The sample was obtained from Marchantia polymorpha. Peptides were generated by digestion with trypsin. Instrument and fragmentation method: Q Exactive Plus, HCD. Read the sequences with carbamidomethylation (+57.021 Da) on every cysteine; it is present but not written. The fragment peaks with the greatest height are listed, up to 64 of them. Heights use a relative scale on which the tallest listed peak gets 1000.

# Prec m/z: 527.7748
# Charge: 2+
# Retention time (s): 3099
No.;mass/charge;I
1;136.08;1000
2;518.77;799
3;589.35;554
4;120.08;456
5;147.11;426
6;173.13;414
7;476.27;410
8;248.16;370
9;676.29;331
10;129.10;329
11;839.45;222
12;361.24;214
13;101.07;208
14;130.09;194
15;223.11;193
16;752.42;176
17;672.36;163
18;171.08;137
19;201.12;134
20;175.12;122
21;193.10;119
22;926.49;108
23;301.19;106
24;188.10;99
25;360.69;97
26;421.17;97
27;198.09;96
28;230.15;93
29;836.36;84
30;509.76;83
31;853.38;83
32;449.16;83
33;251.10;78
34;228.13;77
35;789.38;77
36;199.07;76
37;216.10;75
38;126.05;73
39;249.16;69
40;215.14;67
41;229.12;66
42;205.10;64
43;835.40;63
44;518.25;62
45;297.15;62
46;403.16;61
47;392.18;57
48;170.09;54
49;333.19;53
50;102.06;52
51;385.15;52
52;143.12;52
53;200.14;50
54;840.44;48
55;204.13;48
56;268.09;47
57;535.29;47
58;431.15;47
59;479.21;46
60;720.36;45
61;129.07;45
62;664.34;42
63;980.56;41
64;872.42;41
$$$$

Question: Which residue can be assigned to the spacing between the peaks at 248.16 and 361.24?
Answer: The spacing comes out at 113.08. That corresponds to leucine or isoleucine (L/I), residue mass 113.08.

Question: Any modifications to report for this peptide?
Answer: No, nothing to report.

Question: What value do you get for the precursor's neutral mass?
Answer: Neutral mass: 1053.535 Da; formula: (m/z − 1.00728) × 2.

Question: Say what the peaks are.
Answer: 147.11 y1, 248.16 y2, 361.24 y3, 476.27 y4, 589.35 y5, 752.42 y6, 839.45 y7, 926.49 y8, 216.10 b2, 129.10 y1-H2O, 130.09 y1-NH3, 230.15 y2-H2O, 198.09 b2-H2O, 199.07 b2-NH3, 449.16 b4-NH3, 676.29 b6-H2O, 789.38 b7-H2O, 101.07 a1, 188.10 a2, 518.77 precursor-H2O++, 201.12 int(LD-CO), 215.14 int(IT), 223.11 int(SY-CO), 229.12 int(LD), 251.10 int(SY), 392.18 int(YLD), 479.21 int(SYLD), 136.08 imm(Y)

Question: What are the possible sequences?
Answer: QSSYLDITK
How sure: confident

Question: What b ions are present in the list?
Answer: b2.

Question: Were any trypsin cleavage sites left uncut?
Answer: No missed sites.

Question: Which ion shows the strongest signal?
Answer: The ion imm(Y) gives the peak at m/z 136.08; it corresponds to the immonium ion of tyrosine.